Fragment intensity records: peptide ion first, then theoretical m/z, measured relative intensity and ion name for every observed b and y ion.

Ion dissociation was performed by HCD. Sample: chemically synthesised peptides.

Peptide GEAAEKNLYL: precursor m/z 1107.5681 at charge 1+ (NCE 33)
187.071: 370 b2
258.108: 730 b3
329.146: 430 b4
458.188: 420 b5
586.283: 230 b6
650.387: 310 y5
700.326: 1000 b7
813.410: 620 b8
976.473: 300 b9

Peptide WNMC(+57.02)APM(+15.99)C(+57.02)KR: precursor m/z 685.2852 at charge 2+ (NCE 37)
175.119: 584 y1
301.130: 1000 b2
303.214: 123 y2
354.170: 92 y5^2
389.689: 62 y6^2
432.170: 215 b3
463.245: 154 y3
469.704: 123 y7^2
535.224: 108 y8^2
592.246: 46 y9^2
707.333: 738 y5
778.370: 354 y6
938.401: 431 y7
1069.441: 292 y8
1183.484: 92 y9

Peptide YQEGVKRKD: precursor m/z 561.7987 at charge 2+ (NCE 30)
134.045: 240 y1
262.140: 140 y2
292.129: 600 b2
416.238: 230 y7^2
418.241: 90 y3
421.172: 140 b3
480.267: 310 y8^2
495.280: 780 b8^2
546.336: 190 y4
577.262: 60 b5
645.404: 90 y5
702.426: 470 y6
831.468: 1000 y7

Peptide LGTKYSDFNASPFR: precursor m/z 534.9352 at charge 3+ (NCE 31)
171.113: 100 b2
175.119: 210 y1
210.124: 140 y3^2
253.640: 50 y4^2
322.187: 60 y2
383.193: 30 b7^2
400.255: 20 b4
419.240: 1000 y3
456.727: 30 b8^2
506.272: 720 y4
513.748: 120 b9^2
549.267: 60 b10^2
563.319: 30 b5
577.309: 550 y5
641.309: 30 b12^2
650.351: 30 b6
666.323: 60 y11^2
691.352: 270 y6
716.846: 30 y12^2
745.357: 70 y13^2
765.378: 320 b7
838.421: 30 y7
912.446: 280 b8
953.448: 30 y8
1026.489: 70 b9
1040.480: 40 y9
1203.543: 40 y10

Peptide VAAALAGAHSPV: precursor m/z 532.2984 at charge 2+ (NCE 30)
118.086: 70 y1
171.113: 1000 b2
215.139: 260 y2
242.150: 850 b3
302.171: 120 y3
313.187: 480 b4
376.208: 140 y8^2
426.271: 190 b5
439.230: 170 y4
497.308: 50 b6
510.267: 80 y5
567.289: 540 y6
638.326: 900 y7
751.410: 670 y8
822.447: 430 y9
849.458: 70 b10
893.484: 540 y10
964.521: 240 y11

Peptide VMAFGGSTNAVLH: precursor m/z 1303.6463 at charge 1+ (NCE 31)
156.077: 700 y1
231.116: 90 b2
269.161: 570 y2
302.153: 260 b3
368.229: 260 y3
439.266: 190 y4
553.309: 190 y5
563.265: 110 b6
654.357: 140 y6
741.389: 150 y7
751.344: 90 b8
798.410: 110 y8
855.432: 220 y9
865.387: 210 b9
936.424: 1000 b10
1002.500: 140 y10
1035.493: 280 b11
1073.537: 160 y11
1148.577: 110 b12

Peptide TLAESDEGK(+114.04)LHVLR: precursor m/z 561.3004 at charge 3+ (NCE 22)
215.139: 200 b2
286.176: 50 b3
415.219: 20 b4
468.791: 10 y7^2
524.330: 20 y4
533.312: 20 y8^2
590.825: 30 y9^2
634.341: 160 y10^2
637.414: 10 y5
698.863: 170 y11^2
734.381: 1000 y12^2
790.923: 20 y13^2

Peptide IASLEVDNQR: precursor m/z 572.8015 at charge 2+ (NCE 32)
175.119: 240 y1
185.128: 560 b2
272.160: 307 b3
303.178: 93 y2
385.245: 53 b4
417.220: 320 y3
437.225: 53 y7^2
514.287: 27 b5
516.259: 27 y9^2
532.247: 333 y4
631.316: 680 y5
760.358: 720 y6
873.442: 253 y7
960.474: 1000 y8
1031.512: 413 y9

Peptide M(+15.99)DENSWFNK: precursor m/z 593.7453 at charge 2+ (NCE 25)
147.113: 380 y1
261.156: 900 y2
263.070: 860 b2
392.112: 530 b3
408.224: 1000 y3
462.714: 10 y7^2
506.155: 220 b4
593.187: 170 b5
681.336: 610 y5
779.266: 150 b6
795.378: 950 y6
924.421: 790 y7
926.335: 100 b7
1039.448: 480 y8